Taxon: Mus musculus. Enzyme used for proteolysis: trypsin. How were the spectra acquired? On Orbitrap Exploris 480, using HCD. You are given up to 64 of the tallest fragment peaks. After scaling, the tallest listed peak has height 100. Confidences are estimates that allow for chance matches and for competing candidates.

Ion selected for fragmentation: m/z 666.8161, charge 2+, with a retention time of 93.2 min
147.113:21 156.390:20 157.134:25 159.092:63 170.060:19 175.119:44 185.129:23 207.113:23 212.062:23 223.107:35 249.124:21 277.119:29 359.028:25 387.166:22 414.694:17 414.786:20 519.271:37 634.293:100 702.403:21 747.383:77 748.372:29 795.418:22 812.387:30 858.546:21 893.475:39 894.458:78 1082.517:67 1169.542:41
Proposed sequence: YSSTFLDSAWR (firm)
PTMs: none
Chemical formula: C61H85N15O19
Precursor error: +2.3 ppm
Explained intensity: 57%
Taxon: Mus musculus
Stretches of unproven order: S3-T4, S8-W10
Fragment matches: 634.293 -> y5 | 894.458 -> y7 | 747.383 -> y6 | 1082.517 -> y9 | 159.092 -> immonium W | 175.119 -> y1 | 1169.542 -> y10 | 519.271 -> y4 | 223.107 -> a2 | 249.124 -> int TF